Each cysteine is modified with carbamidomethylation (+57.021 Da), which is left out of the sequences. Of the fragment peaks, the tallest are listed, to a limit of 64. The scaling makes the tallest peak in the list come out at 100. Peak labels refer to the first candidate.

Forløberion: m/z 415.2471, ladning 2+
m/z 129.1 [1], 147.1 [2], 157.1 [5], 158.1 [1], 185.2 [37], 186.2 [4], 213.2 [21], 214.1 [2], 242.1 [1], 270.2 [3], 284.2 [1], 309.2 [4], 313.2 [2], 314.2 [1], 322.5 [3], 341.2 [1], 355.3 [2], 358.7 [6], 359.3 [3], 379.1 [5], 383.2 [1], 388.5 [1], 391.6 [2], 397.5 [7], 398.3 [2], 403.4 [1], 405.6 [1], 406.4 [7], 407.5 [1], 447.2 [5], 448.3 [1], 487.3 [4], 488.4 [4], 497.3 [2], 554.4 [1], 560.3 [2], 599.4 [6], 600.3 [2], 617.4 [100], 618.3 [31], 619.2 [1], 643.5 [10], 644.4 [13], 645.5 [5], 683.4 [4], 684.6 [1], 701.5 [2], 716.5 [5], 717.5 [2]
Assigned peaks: 447.2 y3, 617.4 y5, 309.2 y5^2, 716.5 y6, 358.7 y6^2, 213.2 b2, 270.2 b3, 683.4 b6, 599.4 y5-H2O, 185.2 a2, 355.3 a4, 406.4 precursor-H2O^2, 448.3 y3+i, 618.3 y5+i, 684.6 b6+i, 717.5 y6+i
Candidate: LVGLYHK (prob. 99%)
Molecular formula: C40H64N10O9 | Precursor error: -7.4 ppm | Intensity explained: 72% | Bond coverage: 5 of 6 | Protein match: NAD(P)-binding domain-containing protein (CHLRE_13g608000v5, A0A2K3D1L4) | Measured neutral mass: 828.480 Da | Order taken from the database: Y5-H6

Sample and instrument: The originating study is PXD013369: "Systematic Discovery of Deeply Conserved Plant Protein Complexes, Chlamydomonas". Sample source (organism): Chlamydomonas reinhardtii. Recorded for this sample: run type: fraction series; strain: UTEX 2337 (cell wall-less); material: whole cells; extract: nuclear extract (CelLytic PN kit); method: size exclusion fractionation (BioSep-SEC-s4000), Orbitrap Fusion; fraction: 34. Proteins were cut into peptides with trypsin. The fragment scans are low resolution (about ±0.5 m/z).